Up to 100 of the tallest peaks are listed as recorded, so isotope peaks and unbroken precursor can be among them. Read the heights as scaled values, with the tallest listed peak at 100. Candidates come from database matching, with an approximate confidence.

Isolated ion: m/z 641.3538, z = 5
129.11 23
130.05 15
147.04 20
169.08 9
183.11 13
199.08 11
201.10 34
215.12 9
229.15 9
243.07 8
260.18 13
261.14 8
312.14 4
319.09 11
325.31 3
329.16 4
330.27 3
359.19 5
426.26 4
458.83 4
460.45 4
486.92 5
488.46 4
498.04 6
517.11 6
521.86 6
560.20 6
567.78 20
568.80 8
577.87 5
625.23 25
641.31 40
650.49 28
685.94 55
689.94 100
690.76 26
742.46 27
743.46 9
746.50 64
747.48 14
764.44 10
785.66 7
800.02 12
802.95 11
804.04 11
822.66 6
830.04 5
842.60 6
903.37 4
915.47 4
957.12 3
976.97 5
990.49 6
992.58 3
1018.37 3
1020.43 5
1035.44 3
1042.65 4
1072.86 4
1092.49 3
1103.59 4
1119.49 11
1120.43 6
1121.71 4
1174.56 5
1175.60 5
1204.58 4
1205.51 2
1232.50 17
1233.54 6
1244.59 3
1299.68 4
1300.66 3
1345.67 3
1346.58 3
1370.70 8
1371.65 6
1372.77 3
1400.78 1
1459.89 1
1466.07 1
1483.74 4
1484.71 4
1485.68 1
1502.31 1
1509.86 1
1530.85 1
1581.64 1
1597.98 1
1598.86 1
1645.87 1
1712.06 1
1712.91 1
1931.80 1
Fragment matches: y1 = 147.04; y2 = 260.18; y3 = 359.19; y8++ = 460.45; y10++ = 567.78; y11++ = 625.23; y12++ = 689.94; y13++ = 746.50; y14++ = 802.95; b2 = 229.15; b14++ = 764.44; b15++ = 800.02; b16 = 1712.06; y1-H2O = 129.11; a2 = 201.10; b16 M+1 = 1712.91
Proposed peptide: EVPVKEKPSFELSGALLEDTNTFRGVVIK
Probability correct: 0.99
Modified residues: none | Monoisotopic mass: 3201.7285 Da | Bonds covered: 11 of 28 | Source protein: Smad nuclear-interacting protein 1 (Snip1, Q8BIZ6) | Location: 204-232 | Protein's organism: Mus musculus | Measured neutral mass: 3201.733 Da | Order not shown by the fragments: E1-V2, P3-G14, T20-N21, T22-V26

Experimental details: Sample organism: Mus musculus. The sample: strain: Swiss; material: brain synaptic membrane fraction; time: postnatal day 15; extract: co-immunoprecipitation, on-bead tryptic digest. The digest was prepared with trypsin. Fragment spectra were generated by HCD and measured on Orbitrap Fusion. Fragment tolerance: 0.5 m/z.